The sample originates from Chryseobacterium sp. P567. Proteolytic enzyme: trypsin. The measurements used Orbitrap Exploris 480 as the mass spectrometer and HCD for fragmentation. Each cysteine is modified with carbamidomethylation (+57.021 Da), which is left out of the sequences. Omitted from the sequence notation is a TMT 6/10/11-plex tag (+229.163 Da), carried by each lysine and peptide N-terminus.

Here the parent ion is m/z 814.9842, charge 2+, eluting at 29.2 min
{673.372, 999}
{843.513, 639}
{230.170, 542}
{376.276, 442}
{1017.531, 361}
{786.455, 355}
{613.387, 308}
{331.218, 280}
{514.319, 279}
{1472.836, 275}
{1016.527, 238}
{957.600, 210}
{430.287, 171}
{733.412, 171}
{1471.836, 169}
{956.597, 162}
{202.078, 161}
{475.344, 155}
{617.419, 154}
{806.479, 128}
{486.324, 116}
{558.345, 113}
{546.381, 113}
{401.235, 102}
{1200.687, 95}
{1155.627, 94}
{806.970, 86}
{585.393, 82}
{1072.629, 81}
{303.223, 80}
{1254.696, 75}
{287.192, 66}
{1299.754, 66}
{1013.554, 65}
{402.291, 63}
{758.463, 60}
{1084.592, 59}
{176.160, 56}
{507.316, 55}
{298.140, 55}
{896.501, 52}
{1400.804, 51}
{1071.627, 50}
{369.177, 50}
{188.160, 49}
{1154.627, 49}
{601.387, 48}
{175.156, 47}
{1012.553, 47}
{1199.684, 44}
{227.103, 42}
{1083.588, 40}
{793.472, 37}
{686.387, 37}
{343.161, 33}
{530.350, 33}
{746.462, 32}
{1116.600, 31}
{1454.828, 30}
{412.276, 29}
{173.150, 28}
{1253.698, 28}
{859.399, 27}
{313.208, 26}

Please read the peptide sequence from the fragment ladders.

The neutral mass calculated from the precursor m/z 814.9842 and charge 2+ is 1627.954 Da.

Reading from the C-terminal end, the y series starts at water plus a proton (19.018):
y1 376.276: +357.258 = K(+229.16)
y2 475.344: +99.068 = V
y3 546.381: +71.037 = A
y4 617.419: +71.038 = A
y5 746.462: +129.043 = E
y6 843.513: +97.051 = P
y7 956.597: +113.084 = L/I
y8 1071.627: +115.030 = D
y9 1199.684: +128.057 = Q
What is left from the last y ion to MH+: 429.28 = a mass that would fit L/I + S, or T + V, after taking off the terminal +229.16

b-ion series, N-terminus onward, starting at 1.007 (a proton):
b1 331.218: +330.211 = T with the terminal +229.16
b2 430.287: +99.069 = V
b3 558.345: +128.058 = Q
b4 673.372: +115.027 = D
b5 786.455: +113.083 = L/I
b7 1012.553: +226.098 = a mass that would fit E + P
b8 1083.588: +71.035 = A
b9 1154.627: +71.039 = A
b10 1253.698: +99.071 = V
Last b ion to whole peptide (MH+, less water): 357.25 = K(+229.16)

Match: TVQDIPEAAVK, calculated mass 1627.955 Da. The masses do not tell L from I, so that choice is not read from the ladders.

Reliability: firm
Peak annotations: 227.103 is int. PE, 230.170 is cleaved tag, 298.140 is int. PEA, 303.223 is a(1), 331.218 is b(1), 343.161 is int. VQD, 369.177 is int. PEAA, 376.276 is y(1), 402.291 is a(2), 412.276 is b(2)-18, 430.287 is b(2), 475.344 is y(2), 530.350 is a(3), 546.381 is y(3), 558.345 is b(3), 617.419 is y(4), 673.372 is b(4), 746.462 is y(5), 758.463 is a(5), 786.455 is b(5), 806.479 is prec-17^2, 843.513 is y(6), 956.597 is y(7), 1012.553 is b(7), 1071.627 is y(8), 1083.588 is b(8), 1154.627 is b(9), 1199.684 is y(9), 1253.698 is b(10)